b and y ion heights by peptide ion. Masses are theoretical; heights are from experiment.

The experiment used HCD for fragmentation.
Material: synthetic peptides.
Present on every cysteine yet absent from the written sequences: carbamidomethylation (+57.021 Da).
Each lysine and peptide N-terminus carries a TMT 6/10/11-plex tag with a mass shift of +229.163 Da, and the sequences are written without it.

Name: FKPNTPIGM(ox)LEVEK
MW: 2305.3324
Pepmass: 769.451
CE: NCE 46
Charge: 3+
#MZ,I(rel),Annotation
367.752,460,b2++
376.276,999,y1
377.239,589,b1
416.278,30,b3++
473.300,929,b4++
505.318,849,y2
523.824,789,b5++
572.350,70,b6++
604.387,539,y3
628.892,170,b7++
657.403,290,b8++
733.429,300,y4
734.497,509,b2
787.462,70,b10++
831.549,20,b3
846.513,240,y5
901.518,30,b12++
945.592,230,b4
1046.640,100,b5
1313.798,20,b8
$$$$

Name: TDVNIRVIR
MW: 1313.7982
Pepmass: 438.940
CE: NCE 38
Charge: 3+
#MZ,I(rel),Annotation
175.119,829,y1
272.190,40,y4++
288.203,190,y2
328.732,100,y5++
331.218,110,b1
385.753,50,y6++
387.271,340,y3
435.288,879,y7++
446.245,999,b2
464.774,290,b6++
492.801,60,y8++
514.309,60,b7++
545.313,180,b3
570.851,50,b8++
659.356,150,b4
772.440,30,b5
$$$$

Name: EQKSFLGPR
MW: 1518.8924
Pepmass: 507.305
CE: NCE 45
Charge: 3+
#MZ,I(rel),Annotation
165.100,20,y3++
175.119,999,y1
272.172,230,y2
329.193,330,y3
359.213,400,b1
422.768,280,b3++
442.277,220,y4
466.284,689,b4++
517.321,110,y7++
539.818,519,b5++
581.351,140,y8++
589.346,160,y5
596.361,160,b6++
624.871,130,b7++
673.398,110,b8++
676.378,290,y6
$$$$

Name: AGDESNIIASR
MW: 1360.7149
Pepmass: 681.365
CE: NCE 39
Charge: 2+
#MZ,I(rel),Annotation
175.119,899,y1
262.151,160,y2
301.207,380,b1
333.188,220,y3
358.229,110,b2
446.272,160,y4
473.256,849,b3
559.356,80,y5
602.298,260,b4
673.399,60,y6
689.330,170,b5
760.431,250,y7
803.373,999,b6
889.474,549,y8
916.457,490,b7
1004.501,40,y9
1029.541,160,b8
1061.522,210,y10
1100.578,70,b9
$$$$